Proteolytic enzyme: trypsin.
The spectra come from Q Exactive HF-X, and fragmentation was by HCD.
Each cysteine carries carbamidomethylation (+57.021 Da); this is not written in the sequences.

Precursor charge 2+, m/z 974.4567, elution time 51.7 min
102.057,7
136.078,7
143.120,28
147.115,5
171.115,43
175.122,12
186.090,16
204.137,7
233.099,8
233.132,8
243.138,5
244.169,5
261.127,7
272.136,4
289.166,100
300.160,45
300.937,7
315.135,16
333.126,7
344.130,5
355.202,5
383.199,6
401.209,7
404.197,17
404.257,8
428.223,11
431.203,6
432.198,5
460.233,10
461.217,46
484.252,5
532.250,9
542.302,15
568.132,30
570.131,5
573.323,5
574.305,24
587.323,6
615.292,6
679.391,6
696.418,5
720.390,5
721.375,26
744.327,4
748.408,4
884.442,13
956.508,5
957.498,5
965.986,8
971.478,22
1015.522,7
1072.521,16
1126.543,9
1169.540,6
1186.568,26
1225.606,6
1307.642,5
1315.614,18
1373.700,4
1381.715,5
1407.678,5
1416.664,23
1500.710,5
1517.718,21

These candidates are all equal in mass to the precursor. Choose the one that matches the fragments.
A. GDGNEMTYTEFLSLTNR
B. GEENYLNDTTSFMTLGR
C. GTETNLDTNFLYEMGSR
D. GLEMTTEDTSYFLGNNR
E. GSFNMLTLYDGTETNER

D
Matched ions (b and y): 2 for A, 1 for B, 1 for C, 11 for D and 1 for E.

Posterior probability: 0.99
Annotated peaks: [(175.12, "y1"), (289.17, "y2"), (460.23, "y4"), (573.32, "y5"), (720.39, "y6"), (1186.57, "y10"), (1315.61, "y11"), (1416.66, "y12"), (1517.72, "y13"), (171.12, "b2"), (300.16, "b3"), (431.20, "b4"), (532.25, "b5"), (272.14, "y2-NH3"), (1169.54, "y10-NH3"), (615.29, "b6-H2O"), (744.33, "b7-H2O"), (143.12, "a2"), (233.10, "MT internal"), (243.14, "LE internal"), (102.06, "immonium E"), (136.08, "immonium Y")]